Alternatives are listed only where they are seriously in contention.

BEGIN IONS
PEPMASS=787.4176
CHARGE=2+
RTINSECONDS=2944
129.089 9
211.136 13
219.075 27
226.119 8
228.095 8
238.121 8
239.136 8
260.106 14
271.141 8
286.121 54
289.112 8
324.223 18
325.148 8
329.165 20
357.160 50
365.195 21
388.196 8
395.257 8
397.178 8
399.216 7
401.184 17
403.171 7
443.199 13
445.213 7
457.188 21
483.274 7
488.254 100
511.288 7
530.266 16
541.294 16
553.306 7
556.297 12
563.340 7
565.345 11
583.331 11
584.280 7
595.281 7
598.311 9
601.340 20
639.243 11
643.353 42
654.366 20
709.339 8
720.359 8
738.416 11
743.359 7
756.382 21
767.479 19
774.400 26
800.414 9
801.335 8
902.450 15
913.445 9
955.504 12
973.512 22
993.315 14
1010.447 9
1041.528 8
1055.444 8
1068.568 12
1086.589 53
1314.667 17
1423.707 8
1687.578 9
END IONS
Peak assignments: y5 488.254; int(PMG) 286.121; b10 1086.589; int(PMGA) 357.160; b6 643.353; b2 219.075; b7 774.400; b7-H2O 756.382; int(PLLMQA) 654.366; y6 601.340; b12 1314.667; b5 530.266; b8 902.450; int(MGA) 260.106; b10-H2O 1068.568; int(PLLMQ) 583.331
First choice: M[+15.9949]ATPLLMQALPMGAL [98%]
Calculated mass: 1572.8078 Da | Error: +8.2 ppm | Intensity explained: 50% | Backbone bonds with an ion: 8 of 14 | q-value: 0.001 | Source protein: HLA class II histocompatibility antigen gamma chain (CD74, P04233) | Taxon: Homo sapiens | Observed mass: 1572.821 Da | Order not shown by the fragments: M1-A2, T3-L5, P11-M12, G13-L15

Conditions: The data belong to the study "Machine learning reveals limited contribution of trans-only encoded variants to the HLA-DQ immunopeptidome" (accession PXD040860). Sample from Homo sapiens. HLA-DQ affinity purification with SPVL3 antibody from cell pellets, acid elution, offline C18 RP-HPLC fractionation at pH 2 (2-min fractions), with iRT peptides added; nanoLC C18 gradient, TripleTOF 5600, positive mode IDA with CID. Sample conditions: run type: fraction series; strain: IHW09023; material: HLA-homozygous B lymphoblastoid cells; medium: RPMI with 15% fetal bovine serum and sodium pyruvate; extract: HLA-DQ-bound peptides (SPVL3 antibody affinity eluate); fraction: RP-HPLC fraction 27. No digest: the peptides were measured without adding a protease. Instrument for these spectra: TripleTOF 5600.